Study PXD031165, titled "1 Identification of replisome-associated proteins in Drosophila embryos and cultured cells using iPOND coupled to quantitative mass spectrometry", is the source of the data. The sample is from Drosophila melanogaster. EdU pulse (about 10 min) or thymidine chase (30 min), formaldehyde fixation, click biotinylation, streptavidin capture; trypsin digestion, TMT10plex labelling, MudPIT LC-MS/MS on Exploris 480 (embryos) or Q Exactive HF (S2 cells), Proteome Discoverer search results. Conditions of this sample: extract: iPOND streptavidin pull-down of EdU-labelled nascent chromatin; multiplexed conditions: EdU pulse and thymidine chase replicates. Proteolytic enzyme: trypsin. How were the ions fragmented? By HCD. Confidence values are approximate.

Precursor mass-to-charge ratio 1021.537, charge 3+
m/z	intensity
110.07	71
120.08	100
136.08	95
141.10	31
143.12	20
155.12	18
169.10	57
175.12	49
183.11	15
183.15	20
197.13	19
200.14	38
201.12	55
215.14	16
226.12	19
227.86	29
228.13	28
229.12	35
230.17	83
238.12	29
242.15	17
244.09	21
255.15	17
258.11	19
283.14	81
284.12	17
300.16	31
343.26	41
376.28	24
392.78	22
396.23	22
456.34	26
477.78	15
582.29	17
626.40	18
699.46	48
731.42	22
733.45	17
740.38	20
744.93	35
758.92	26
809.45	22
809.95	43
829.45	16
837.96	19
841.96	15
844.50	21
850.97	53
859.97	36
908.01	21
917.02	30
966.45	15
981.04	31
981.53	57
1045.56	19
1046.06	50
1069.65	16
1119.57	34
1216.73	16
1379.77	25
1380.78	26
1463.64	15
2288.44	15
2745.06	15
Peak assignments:
b4: 699.46
b7: 1069.65
b8: 1216.73
b9: 1379.77
b10^2+: 758.92
b11^2+: 809.45
b12^2+: 859.97
b14^2+: 981.04
b15^2+: 1045.56
b12-H2O^2+: 850.97
b13-NH3^2+: 908.01
int PAN: 283.14
int IAD: 300.16
int PANI: 396.23
int PANIAD: 582.29
imm(H): 110.07
imm(F): 120.08
imm(Y): 136.08
intact tag: 230.17
b11^2+ iso1: 809.95
b14^2+ iso1: 981.53
b9 iso1: 1380.78
Sequences that fit:
#1 ILK(+229.16)DIEQFYHTTIEEM(+15.99)PANIADLI | more likely than not, 80%
#2 ILK(+229.16)DIEQFYHTTIEEMP(+15.99)ANIADLI | less likely, 5%
Observed mass: 3061.589 Da